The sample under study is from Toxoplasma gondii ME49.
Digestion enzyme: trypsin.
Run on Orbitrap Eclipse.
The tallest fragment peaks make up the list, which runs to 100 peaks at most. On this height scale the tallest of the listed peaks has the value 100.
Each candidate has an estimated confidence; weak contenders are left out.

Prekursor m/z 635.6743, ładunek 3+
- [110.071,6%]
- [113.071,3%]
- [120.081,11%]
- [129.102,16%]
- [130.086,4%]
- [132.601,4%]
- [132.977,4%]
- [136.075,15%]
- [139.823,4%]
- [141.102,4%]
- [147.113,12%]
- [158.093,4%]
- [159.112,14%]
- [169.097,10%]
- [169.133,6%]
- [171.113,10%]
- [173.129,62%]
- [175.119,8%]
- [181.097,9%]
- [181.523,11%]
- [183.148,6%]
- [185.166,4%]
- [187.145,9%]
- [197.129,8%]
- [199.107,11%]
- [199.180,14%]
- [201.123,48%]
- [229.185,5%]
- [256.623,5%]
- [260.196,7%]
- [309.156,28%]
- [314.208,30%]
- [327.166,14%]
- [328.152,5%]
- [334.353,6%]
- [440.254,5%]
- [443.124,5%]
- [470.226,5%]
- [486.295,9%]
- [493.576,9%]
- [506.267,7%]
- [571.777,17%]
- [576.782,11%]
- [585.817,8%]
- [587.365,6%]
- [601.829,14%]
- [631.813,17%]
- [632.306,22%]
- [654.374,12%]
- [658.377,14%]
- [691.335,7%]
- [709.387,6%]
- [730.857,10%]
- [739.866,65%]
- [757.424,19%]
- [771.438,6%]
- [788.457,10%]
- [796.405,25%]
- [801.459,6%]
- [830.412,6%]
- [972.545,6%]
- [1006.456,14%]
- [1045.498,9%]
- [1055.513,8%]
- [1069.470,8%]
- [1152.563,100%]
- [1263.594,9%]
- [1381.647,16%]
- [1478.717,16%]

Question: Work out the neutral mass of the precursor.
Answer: First m/z − 1.00728, then × 3: 1904.001 Da.

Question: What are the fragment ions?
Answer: {"y1+": 147.113, "y2+": 260.196, "y4+": 506.267, "y8+": 1055.513, "y9+": 1152.563, "y9++": 576.782, "y11+": 1381.647, "y11++": 691.335, "y12+": 1478.717, "y12++": 739.866, "y13++": 796.405, "b2+": 201.123, "b3+": 314.208, "y1-H2O+": 129.102, "y1-NH3+": 130.086, "y10-NH3+": 1263.594, "y10-H2O++": 631.813, "y10-NH3++": 632.306, "y12-H2O++": 730.857, "a2+": 173.129, "int(PT-CO)": 171.113, "int(PT-H2O)": 181.097, "int(PT)": 199.107, "int(PTQ-H2O)": 309.156, "int(PTQ)": 327.166, "Y immonium": 136.075}

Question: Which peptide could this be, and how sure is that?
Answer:
1. SLIIPTQPYEEKDMLK, 99%

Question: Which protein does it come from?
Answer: RuvB-like helicase (TGME49_288860, A0A125YQV8), residues 362 to 377.

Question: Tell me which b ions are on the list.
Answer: b2 and b3.

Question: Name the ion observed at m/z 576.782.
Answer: The ion observed at m/z 576.782 is y9++. It represents the last 9 residues (PYEEKDMLK), charge 2+.